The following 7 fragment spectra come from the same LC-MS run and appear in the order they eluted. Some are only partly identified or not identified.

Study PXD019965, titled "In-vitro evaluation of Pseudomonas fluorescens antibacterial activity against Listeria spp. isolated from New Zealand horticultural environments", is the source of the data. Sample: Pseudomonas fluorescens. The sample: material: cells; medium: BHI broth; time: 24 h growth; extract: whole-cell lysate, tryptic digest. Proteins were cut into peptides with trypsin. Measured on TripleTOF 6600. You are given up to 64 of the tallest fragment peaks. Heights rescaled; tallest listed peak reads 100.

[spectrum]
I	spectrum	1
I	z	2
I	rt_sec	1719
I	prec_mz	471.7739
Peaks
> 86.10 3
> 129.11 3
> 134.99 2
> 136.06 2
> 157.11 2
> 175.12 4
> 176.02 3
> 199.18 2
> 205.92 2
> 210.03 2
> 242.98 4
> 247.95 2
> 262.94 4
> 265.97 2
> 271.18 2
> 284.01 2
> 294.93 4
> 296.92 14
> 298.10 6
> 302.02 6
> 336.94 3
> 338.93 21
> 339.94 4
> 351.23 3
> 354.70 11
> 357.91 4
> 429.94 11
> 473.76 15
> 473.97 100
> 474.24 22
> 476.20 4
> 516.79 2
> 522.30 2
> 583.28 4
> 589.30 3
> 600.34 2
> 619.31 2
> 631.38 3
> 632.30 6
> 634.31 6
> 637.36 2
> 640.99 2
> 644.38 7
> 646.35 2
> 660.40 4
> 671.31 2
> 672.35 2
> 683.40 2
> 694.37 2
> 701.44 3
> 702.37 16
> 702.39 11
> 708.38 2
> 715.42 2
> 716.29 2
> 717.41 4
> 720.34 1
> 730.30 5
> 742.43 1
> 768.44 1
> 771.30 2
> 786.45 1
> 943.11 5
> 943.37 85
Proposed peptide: unknown
Observed mass: 941.533 Da

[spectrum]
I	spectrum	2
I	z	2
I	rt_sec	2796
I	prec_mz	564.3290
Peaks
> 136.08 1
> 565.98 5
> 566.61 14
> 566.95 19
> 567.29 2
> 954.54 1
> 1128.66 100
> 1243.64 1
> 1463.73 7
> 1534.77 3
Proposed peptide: RSLDLSPLAR [doubtful, 35%]
Observed mass: 1126.643 Da
Peak labels: 954.54 (y9-NH3)

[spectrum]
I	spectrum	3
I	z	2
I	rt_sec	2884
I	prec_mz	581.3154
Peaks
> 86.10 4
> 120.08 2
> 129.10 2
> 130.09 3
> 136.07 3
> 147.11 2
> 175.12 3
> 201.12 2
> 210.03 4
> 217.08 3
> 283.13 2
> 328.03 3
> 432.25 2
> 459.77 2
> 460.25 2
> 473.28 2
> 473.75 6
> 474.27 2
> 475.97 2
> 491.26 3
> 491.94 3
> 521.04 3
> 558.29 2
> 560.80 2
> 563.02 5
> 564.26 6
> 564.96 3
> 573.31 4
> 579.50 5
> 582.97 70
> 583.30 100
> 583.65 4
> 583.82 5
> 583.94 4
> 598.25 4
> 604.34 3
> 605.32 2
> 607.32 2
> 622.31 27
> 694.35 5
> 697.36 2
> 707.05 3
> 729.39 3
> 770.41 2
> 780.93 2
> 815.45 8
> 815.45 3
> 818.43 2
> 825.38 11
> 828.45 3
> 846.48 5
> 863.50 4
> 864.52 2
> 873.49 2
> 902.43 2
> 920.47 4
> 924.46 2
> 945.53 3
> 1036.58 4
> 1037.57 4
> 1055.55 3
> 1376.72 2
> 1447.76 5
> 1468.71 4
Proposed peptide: SEVNKLMAAAK [tentative, 60%]
Observed mass: 1160.616 Da
Peak labels: 846.48 (y8), 86.10 (Imm-L/I), 130.09 (y1-NH3), 217.08 (b2), 491.26 (y5), 604.34 (y6), 558.29 (b5), 473.28 (y9^2+), 147.11 (y1), 201.12 (y2-NH3)

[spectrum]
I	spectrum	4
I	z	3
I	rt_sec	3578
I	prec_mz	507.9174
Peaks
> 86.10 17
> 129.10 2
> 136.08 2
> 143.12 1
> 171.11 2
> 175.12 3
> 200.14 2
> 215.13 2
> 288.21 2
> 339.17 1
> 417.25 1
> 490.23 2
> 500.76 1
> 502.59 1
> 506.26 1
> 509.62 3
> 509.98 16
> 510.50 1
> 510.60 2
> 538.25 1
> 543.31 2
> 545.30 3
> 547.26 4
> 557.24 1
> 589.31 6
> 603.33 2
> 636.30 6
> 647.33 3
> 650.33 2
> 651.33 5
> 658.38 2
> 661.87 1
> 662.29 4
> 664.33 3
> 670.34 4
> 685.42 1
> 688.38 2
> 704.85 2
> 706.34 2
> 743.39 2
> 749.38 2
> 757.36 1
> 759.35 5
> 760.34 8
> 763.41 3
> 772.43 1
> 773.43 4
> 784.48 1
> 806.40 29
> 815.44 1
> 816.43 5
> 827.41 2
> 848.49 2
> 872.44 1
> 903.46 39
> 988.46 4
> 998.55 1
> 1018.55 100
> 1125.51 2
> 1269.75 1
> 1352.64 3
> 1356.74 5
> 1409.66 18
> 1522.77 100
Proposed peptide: none found
Observed mass: 1520.730 Da

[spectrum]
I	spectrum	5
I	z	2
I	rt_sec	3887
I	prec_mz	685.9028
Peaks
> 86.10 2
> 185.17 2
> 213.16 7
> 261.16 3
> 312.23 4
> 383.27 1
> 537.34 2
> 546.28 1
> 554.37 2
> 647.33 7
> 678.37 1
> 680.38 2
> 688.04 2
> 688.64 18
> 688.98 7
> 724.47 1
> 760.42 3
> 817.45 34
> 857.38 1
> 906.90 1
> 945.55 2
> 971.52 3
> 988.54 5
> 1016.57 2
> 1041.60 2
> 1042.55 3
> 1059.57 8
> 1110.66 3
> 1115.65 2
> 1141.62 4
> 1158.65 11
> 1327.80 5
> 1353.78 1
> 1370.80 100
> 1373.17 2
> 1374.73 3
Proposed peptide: LVVALKGGSNSGLR [tentative, 50%]
Observed mass: 1369.791 Da
Peak labels: 1370.80 (precursor), 1158.65 (y12), 1059.57 (y11), 213.16 (b2), 988.54 (y10), 1141.62 (y12-NH3), 312.23 (b3), 1042.55 (y11-NH3), 971.52 (y10-NH3), 185.17 (a2), 86.10 (Imm-L/I), 383.27 (b4)

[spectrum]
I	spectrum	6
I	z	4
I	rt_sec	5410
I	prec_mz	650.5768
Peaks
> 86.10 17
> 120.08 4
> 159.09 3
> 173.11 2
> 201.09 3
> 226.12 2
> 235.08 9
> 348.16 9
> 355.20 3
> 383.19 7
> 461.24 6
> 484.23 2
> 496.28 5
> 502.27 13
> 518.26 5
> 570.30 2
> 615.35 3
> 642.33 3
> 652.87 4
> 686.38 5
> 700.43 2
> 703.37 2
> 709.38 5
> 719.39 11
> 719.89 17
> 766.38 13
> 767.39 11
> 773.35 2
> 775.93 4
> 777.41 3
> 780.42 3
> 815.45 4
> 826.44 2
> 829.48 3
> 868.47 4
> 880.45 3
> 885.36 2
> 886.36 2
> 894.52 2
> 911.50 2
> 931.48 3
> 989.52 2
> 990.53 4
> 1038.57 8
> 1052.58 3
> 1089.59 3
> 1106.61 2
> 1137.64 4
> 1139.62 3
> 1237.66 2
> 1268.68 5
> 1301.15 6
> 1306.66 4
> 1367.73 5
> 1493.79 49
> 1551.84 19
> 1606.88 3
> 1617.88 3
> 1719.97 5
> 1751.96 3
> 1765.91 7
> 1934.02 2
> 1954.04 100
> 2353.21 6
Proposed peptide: no peptide assigned
Observed mass: 2598.278 Da

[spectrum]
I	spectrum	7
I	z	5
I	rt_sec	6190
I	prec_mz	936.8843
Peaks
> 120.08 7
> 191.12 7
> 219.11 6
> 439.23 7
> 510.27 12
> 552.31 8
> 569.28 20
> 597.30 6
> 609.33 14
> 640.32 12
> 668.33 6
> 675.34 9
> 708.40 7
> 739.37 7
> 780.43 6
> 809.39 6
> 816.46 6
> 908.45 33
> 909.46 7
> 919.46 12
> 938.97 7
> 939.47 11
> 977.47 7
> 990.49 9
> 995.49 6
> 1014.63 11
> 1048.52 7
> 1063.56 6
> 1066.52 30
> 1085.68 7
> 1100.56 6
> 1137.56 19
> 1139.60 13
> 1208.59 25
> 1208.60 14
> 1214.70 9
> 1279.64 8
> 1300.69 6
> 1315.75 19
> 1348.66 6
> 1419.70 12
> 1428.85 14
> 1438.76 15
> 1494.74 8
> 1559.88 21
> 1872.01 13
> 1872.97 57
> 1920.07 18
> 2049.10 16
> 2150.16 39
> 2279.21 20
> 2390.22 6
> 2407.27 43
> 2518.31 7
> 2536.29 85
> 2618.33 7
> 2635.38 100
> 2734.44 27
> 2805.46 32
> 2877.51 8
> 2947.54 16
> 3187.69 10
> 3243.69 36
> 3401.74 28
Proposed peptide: unassigned
Observed mass: 4679.385 Da